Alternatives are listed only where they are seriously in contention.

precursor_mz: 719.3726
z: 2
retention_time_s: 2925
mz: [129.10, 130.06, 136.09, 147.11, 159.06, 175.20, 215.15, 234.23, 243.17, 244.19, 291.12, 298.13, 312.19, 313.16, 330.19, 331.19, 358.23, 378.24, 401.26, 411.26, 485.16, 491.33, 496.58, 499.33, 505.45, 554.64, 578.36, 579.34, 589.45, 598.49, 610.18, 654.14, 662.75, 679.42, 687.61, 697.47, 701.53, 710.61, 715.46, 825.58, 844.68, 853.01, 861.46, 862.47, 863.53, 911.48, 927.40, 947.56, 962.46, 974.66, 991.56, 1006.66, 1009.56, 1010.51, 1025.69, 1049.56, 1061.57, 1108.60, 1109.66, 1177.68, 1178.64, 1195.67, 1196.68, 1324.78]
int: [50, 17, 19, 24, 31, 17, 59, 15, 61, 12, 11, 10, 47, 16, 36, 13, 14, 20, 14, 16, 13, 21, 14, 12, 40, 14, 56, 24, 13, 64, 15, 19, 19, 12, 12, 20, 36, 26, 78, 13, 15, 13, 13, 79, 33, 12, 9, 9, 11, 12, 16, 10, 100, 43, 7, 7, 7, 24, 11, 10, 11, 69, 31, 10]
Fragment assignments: y1+ +K at 147.11; y2+ +S at 234.23; y3+ +G at 291.12; y4+ +S at 378.24; y5+ +L at 491.33; y6+ +S at 578.36; y7+ +H at 715.46; y7++ at 358.23; y8+ +F at 862.47; y9+ +F at 1009.56; y9++ at 505.45; y10+ +V at 1108.60; y11+ +S at 1195.67; y11++ at 598.49; y12+ +E at 1324.78; b2+ +LE at 243.17; b3+ +S at 330.19; b8+ at 947.56; y1-H2O+ at 129.10; y9-H2O+ at 991.56; y11-H2O+ at 1177.68; y11-NH3+ at 1178.64; y11-H2O++ at 589.45; b3-H2O+ at 312.19; b4-H2O+ at 411.26; a2+ at 215.15; a4+ at 401.26; p-H2O++ at 710.61; y6+ iso1 at 579.34; y8+ iso1 at 863.53; y9+ iso1 at 1010.51; y10+ iso1 at 1109.66; y11+ iso1 at 1196.68
Sequence: LESVFFHSLSGSK
Reliability: confident
Other possibilities: -
PTMs: none
Calculated mass: 1436.7300 Da
Mass error: +0.5 ppm
Explained intensity: 72%
Bond coverage: 12 of 12
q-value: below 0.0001
Protein match: Serum response factor-binding protein 1 (SRFBP1, Q8NEF9)
Protein positions: 340-352
Species: Homo sapiens
Neutral mass: 1436.731 Da

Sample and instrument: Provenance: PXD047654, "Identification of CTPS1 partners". The origin of the sample is Homo sapiens. Sample details: strain: HEK293T; material: cells; extract: GFP-Trap immunoprecipitate, on-bead tryptic digest. Digestion protease: trypsin. Run on Orbitrap Fusion, fragmented with HCD. Fragment tolerance: 0.5 m/z.